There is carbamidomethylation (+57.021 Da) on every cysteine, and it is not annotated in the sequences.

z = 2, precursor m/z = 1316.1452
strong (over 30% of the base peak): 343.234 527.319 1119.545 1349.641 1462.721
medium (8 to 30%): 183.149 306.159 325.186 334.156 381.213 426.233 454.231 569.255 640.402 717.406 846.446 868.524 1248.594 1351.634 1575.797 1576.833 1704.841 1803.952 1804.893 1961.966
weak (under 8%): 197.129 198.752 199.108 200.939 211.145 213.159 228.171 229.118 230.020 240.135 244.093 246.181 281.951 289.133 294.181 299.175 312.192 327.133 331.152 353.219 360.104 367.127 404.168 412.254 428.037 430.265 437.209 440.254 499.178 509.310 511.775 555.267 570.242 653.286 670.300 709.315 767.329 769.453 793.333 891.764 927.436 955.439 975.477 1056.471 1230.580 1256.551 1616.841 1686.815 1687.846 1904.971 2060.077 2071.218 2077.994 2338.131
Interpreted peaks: 183.15: internal PI-CO; 199.11: b2; 211.15: internal PI; 229.12: internal VE; 244.09: internal NE; 289.13: y2-NH3; 294.18: b3-H2O; 306.16: y2; 312.19: b3; 325.19: internal PIN; 412.25: internal GLQI; 426.23: b4; 454.23: internal PINE; 555.27: b5; 569.26: internal PINED; 653.29: b6-NH3; 670.30: b6; 709.32: b7-H2O; 717.41: y6; 846.45: y7; 927.44: b9; 975.48: y8; 1056.47: b10; 1119.55: y10; 1230.58: y11-H2O; 1248.59: y11; 1349.64: y12; 1462.72: y13; 1575.80: y14; 1686.82: y15-H2O; 1687.85: y15-NH3; 1704.84: y15; 1904.97: y17; 1961.97: y18
Assignment: TPINEDGTVEIITEGSEEGLQIMR
Confidence: 99%
Other contenders: none in contention
Mods: none
Precursor mass error: +0.5 ppm
Cleavages seen: 16 of 23
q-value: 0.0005

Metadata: Sample details: organism: Bacillus sp. Protein cleavage by trypsin.